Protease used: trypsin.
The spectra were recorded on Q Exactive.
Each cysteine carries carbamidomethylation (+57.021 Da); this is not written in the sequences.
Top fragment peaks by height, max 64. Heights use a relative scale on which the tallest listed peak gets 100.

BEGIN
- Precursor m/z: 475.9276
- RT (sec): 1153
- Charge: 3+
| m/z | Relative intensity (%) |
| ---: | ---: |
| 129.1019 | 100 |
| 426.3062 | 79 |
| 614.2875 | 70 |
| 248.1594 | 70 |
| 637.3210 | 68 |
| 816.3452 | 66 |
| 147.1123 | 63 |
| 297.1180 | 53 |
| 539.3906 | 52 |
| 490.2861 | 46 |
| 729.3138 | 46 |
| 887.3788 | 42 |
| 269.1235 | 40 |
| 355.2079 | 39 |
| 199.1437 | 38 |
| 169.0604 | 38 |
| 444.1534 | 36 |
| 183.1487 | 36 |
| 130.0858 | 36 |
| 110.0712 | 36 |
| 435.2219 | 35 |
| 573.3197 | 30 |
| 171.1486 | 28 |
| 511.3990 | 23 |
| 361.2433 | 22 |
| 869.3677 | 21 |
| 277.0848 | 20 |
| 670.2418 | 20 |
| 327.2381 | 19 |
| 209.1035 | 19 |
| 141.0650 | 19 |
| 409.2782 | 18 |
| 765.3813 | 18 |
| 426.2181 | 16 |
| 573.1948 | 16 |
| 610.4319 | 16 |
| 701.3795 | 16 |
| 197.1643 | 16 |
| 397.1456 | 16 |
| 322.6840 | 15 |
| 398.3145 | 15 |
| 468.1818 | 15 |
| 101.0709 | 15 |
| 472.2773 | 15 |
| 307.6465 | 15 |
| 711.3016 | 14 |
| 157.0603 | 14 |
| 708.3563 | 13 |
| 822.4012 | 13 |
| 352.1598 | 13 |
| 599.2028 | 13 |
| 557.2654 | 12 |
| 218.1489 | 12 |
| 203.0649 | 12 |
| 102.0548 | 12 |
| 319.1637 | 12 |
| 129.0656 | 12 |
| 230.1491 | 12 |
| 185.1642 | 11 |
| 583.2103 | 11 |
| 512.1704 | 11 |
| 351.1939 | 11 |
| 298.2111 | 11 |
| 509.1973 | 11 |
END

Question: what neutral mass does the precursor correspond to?
Taking the proton mass 1.00728 off the m/z and then multiplying by 3 gives 1424.761 Da.

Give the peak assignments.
{"147.1123": "y1", "218.1489": "y2", "355.2079": "y3", "557.2654": "y5", "614.2875": "y6", "307.6465": "y6^2+", "729.3138": "y7", "816.3452": "y8", "887.3788": "y9", "327.2381": "b3", "426.3062": "b4", "539.3906": "b5", "610.4319": "b6", "129.1019": "y1-H2O", "130.0858": "y1-NH3", "711.3016": "y7-H2O", "869.3677": "y9-H2O", "409.2782": "b4-NH3", "398.3145": "a4", "511.3990": "a5", "298.2111": "internal-VVV", "397.1456": "internal-GSDH", "110.0712": "imm(H)"}

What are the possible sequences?
KVVVIASDGSDHAK [0.99]
Looks chimeric with: EGGAM(ox)ELTK (2+), giving y2 248.1594, y3 361.2433, y4 490.2861, y5 637.3210, y6 708.3563, y7 765.3813, y8 822.4012